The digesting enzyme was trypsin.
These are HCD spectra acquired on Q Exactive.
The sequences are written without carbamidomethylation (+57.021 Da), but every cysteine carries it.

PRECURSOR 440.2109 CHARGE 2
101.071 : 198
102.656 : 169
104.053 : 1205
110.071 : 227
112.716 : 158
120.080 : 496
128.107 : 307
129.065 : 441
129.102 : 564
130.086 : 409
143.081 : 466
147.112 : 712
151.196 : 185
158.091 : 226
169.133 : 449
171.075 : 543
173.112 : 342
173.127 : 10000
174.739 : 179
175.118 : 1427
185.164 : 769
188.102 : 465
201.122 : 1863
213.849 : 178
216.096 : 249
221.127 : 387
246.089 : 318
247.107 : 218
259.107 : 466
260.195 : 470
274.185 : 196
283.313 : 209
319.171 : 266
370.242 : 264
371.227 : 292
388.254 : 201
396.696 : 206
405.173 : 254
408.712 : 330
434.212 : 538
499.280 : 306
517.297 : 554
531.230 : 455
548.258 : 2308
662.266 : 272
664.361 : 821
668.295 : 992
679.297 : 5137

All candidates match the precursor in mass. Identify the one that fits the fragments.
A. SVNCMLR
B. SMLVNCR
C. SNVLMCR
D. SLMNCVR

SLMNCVR, option D. Matches among the b and y ions: 2 for A, 3 for B, 2 for C and 7 for D.

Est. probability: 99%
Peak annotations:
* 173.13 = a2
* 679.30 = y5
* 548.26 = y4
* 201.12 = b2
* 175.12 = y1
* 104.05 = immonium M
* 434.21 = y3
* 531.23 = y4-NH3
* 246.09 = MN internal
* 662.27 = y5-NH3
* 158.09 = y1-NH3
* 396.70 = y6++
* 274.19 = y2